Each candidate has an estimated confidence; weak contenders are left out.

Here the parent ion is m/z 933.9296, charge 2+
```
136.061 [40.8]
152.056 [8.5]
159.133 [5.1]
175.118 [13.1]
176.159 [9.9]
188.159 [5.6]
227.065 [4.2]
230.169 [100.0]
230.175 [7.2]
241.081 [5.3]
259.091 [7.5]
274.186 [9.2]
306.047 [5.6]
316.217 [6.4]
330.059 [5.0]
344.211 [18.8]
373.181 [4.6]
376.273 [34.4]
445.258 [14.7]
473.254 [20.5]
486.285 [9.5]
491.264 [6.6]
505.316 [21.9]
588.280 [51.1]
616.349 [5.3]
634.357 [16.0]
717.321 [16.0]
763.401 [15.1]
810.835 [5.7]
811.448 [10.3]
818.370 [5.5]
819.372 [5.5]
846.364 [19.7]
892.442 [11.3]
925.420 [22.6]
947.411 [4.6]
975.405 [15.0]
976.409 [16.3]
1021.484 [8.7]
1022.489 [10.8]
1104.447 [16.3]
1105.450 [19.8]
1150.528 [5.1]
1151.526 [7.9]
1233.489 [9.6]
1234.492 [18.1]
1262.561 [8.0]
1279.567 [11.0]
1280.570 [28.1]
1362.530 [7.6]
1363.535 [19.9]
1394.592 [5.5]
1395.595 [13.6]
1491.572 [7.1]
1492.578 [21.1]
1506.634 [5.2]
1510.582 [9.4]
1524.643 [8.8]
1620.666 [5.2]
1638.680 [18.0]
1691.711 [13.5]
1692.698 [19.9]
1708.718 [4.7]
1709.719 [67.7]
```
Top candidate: [+229.1629]-NEDEEEEEEEK[+229.1629] (confidence 99%)
Error: +1.4 ppm
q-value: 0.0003
Protein: FACT complex subunit SPT16 (SUPT16H, Q9Y5B9)
Protein's organism: Homo sapiens
Measured neutral mass: 1865.845 Da
Order taken from the database: none
What each peak is:
```
136.061 [40.8] = none
152.056 [8.5] = none
159.133 [5.1] = none
175.118 [13.1] = none
176.159 [9.9] = none
188.159 [5.6] = none
227.065 [4.2] = none
230.169 [100.0] = intact tag
230.175 [7.2] = none
241.081 [5.3] = none
259.091 [7.5] = none
274.186 [9.2] = none
306.047 [5.6] = none
316.217 [6.4] = a1
330.059 [5.0] = none
344.211 [18.8] = b1
373.181 [4.6] = none
376.273 [34.4] = y1
445.258 [14.7] = a2
473.254 [20.5] = b2
486.285 [9.5] = none
491.264 [6.6] = none
505.316 [21.9] = y2
588.280 [51.1] = b3
616.349 [5.3] = y3-H2O
634.357 [16.0] = y3
717.321 [16.0] = b4
763.401 [15.1] = y4
810.835 [5.7] = none
811.448 [10.3] = none
818.370 [5.5] = a5
819.372 [5.5] = a5 iso1
846.364 [19.7] = b5
892.442 [11.3] = y5
925.420 [22.6] = none
947.411 [4.6] = a6
975.405 [15.0] = b6
976.409 [16.3] = b6 iso1
1021.484 [8.7] = y6
1022.489 [10.8] = y6 iso1
1104.447 [16.3] = b7
1105.450 [19.8] = b7 iso1
1150.528 [5.1] = y7
1151.526 [7.9] = none
1233.489 [9.6] = b8
1234.492 [18.1] = none
1262.561 [8.0] = none
1279.567 [11.0] = y8
1280.570 [28.1] = none
1362.530 [7.6] = b9
1363.535 [19.9] = none
1394.592 [5.5] = y9
1395.595 [13.6] = none
1491.572 [7.1] = b10
1492.578 [21.1] = none
1506.634 [5.2] = none
1510.582 [9.4] = none
1524.643 [8.8] = none
1620.666 [5.2] = none
1638.680 [18.0] = none
1691.711 [13.5] = none
1692.698 [19.9] = none
1708.718 [4.7] = none
1709.719 [67.7] = none
```

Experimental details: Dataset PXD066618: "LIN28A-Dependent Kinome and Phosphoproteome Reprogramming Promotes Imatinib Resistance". Organism(s): Homo sapiens. The sample: material: cells; medium: IMDM with GlutaMAX and 10% fetal bovine serum; extract: pSer/pThr phosphopeptides (Ti4+-IMAC). Proteins were digested with trypsin. Acquisition: HCD on Q Exactive Plus.